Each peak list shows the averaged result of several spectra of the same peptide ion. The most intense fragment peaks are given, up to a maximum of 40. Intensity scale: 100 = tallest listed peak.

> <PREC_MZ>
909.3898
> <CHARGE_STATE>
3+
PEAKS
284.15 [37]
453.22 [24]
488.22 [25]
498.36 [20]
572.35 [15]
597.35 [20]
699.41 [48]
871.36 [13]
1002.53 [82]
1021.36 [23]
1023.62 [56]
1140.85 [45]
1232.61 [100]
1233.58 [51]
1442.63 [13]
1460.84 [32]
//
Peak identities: y2 +HK (284.15), y6 (699.41), y9 +SSE (1002.53), y11 +TE (1232.61), y18(2+) (1023.62), y20(2+) +SF (1140.85), y13-17 (1442.63), b9-18 (1021.36), y11 isotope (1233.58)
Hits:
- ESETSFDN[+0.9840]QEVNITESSEVNDSHK 30%
- ESETSFDNQEVN[+0.9840]ITESSEVNDSHK 25%
- ESETSFDNQ[+0.9840]EVNITESSEVNDSHK 20%
- ESETSFDNQEVNITESSEVN[+0.9840]DSHK 15%

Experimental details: The sample was taken from Zea mays. Note that fragmentation was by HCD. The fragment scans are low resolution (about ±0.5 m/z).